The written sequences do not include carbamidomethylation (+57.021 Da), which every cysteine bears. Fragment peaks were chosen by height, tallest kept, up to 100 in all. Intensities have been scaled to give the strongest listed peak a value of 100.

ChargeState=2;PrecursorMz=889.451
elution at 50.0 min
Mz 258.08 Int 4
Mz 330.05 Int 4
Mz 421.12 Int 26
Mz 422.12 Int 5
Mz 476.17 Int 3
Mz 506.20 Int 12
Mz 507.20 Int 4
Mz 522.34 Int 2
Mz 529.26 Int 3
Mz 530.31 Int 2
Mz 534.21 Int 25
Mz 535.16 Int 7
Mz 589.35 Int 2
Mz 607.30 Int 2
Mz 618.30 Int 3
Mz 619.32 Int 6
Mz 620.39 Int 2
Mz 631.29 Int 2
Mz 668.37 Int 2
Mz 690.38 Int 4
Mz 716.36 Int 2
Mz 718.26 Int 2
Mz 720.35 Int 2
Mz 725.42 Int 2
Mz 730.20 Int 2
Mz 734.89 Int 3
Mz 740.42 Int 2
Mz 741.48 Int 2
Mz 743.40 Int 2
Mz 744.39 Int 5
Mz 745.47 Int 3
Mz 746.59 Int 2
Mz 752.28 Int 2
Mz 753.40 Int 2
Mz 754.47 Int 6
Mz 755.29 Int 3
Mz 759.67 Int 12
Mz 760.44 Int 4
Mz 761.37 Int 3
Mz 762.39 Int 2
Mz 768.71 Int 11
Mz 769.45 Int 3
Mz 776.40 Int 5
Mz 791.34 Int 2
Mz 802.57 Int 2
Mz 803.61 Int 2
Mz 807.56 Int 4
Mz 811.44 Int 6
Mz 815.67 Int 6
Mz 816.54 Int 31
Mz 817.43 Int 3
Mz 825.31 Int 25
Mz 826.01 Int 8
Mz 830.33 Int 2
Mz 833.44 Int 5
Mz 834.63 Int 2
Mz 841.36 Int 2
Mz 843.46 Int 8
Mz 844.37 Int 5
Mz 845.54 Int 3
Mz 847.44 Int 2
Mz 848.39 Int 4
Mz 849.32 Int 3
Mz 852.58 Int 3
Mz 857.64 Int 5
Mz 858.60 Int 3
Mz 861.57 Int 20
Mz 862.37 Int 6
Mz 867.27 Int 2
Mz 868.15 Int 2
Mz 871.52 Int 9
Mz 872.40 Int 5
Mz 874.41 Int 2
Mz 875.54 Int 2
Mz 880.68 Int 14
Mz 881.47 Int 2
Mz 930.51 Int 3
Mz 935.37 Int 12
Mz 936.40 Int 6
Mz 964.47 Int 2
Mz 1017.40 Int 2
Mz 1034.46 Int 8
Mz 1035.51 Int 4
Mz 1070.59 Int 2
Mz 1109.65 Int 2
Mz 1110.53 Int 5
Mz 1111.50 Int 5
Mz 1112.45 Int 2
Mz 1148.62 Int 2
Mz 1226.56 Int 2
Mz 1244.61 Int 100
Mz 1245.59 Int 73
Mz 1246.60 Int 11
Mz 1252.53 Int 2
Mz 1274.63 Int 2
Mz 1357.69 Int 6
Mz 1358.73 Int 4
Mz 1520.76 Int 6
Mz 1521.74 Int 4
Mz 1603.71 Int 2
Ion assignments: y3 +WDR (476.17), y4 +L (589.35), y5 +T (690.38), y7 +SA (848.39), y8 +S (935.37), y9 +V (1034.46), y11 +PI (1244.61), y12 +I (1357.69), y13 +Y (1520.76), b2 +PC (258.08), b3 +Y (421.12), b4 +I (534.21), b5 +P (631.29), b7 +IV (843.46), b8 +S (930.51), b14 (1603.71), y6-H2O (743.40), y7-H2O (830.33), y11-H2O (1226.56), b7-H2O (825.31), a4 (506.20), a6 (716.36), precursor-H2O++ (880.68), b3 isotope (422.12), b4 isotope (535.16), b7 isotope (844.37), y7 isotope (849.32), y8 isotope (936.40), y9 isotope (1035.51), y11 isotope (1245.59), y12 isotope (1358.73), y13 isotope (1521.74)
Putative peptide: PCYIPIVSSATLWDR (99%)
Molecular formula: C81H124N20O23S
Calculated monoisotopic mass: 1776.8869 Da
Cleavages seen: 11 of 14
Observed mass: 1776.887 Da
Peptide ends: one end was not made by the enzyme
Stretches of unproven order: P1-C2, S9-A10, W13-D14

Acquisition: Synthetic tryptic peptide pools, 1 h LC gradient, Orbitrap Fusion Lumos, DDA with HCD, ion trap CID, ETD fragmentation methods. Sample details: run type: standard; material: synthetic tryptic peptide pool. The technique used to fragment the peptides was CID. Fragment masses are of low resolution, good to about 0.5 m/z. The sample consists of synthetic peptides.